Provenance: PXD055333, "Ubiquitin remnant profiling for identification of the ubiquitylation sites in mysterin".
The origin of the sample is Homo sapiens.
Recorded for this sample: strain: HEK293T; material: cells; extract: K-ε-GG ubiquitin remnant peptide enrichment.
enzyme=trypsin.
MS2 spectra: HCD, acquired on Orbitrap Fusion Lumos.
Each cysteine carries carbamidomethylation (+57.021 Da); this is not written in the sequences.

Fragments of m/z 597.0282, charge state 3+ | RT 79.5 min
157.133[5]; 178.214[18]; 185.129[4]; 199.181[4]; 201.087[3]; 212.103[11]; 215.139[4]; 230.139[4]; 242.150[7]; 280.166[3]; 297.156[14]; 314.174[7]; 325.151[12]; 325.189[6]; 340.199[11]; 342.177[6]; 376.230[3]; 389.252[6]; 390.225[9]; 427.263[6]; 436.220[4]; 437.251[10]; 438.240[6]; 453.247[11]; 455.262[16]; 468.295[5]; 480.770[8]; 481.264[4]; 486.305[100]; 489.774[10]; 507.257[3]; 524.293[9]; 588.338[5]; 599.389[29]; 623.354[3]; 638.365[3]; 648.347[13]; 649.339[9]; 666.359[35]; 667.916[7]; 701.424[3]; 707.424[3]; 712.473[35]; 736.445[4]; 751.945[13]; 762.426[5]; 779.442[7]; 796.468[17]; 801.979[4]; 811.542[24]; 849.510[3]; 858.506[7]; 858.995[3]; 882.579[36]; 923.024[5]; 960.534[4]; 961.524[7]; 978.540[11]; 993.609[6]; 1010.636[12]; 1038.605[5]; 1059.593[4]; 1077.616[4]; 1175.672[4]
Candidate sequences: {"QGGVLPNIQAVLLPK(+114.04)K": "95%", "QGGVLPNIQAVLLPKK(+114.04)": "5%"}
Modifications: a diglycine remnant of ubiquitin on K15; Precursor mass error: +0.3 ppm; Bonds covered: 10 of 15; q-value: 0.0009; Neutral mass: 1788.063 Da; Order not shown by the fragments: Q1-V4, P6-N7, K15-K16
What each peak is for the leading candidate:
157.133[5] unassigned; 178.214[18] unassigned; 185.129[4] unassigned; 199.181[4] unassigned; 201.087[3] unassigned; 212.103[11] internal PN; 215.139[4] unassigned; 230.139[4] unassigned; 242.150[7] internal IQ; 280.166[3] unassigned; 297.156[14] unassigned; 314.174[7] unassigned; 325.151[12] b4-NH3; 325.189[6] internal LPN; 340.199[11] internal PK(+114.04); 342.177[6] b4; 376.230[3] unassigned; 389.252[6] y2; 390.225[9] unassigned; 427.263[6] unassigned; 436.220[4] unassigned; 437.251[10] b5-H2O; 438.240[6] b5-NH3; 453.247[11] internal PNIQ; 455.262[16] b5; 468.295[5] y3-H2O; 480.770[8] unassigned; 481.264[4] unassigned; 486.305[100] y3; 489.774[10] unassigned; 507.257[3] unassigned; 524.293[9] unassigned; 588.338[5] unassigned; 599.389[29] y4; 623.354[3] internal PNIQAV; 638.365[3] a7; 648.347[13] b7-H2O; 649.339[9] unassigned; 666.359[35] b7; 667.916[7] y11(2+); 701.424[3] unassigned; 707.424[3] unassigned; 712.473[35] y5; 736.445[4] unassigned; 751.945[13] unassigned; 762.426[5] unassigned; 779.442[7] b8; 796.468[17] unassigned; 801.979[4] unassigned; 811.542[24] y6; 849.510[3] unassigned; 858.506[7] unassigned; 858.995[3] unassigned; 882.579[36] y7; 923.024[5] unassigned; 960.534[4] b10-H2O; 961.524[7] unassigned; 978.540[11] b10; 993.609[6] y8-NH3; 1010.636[12] y8; 1038.605[5] unassigned; 1059.593[4] b11-H2O; 1077.616[4] b11; 1175.672[4] unassigned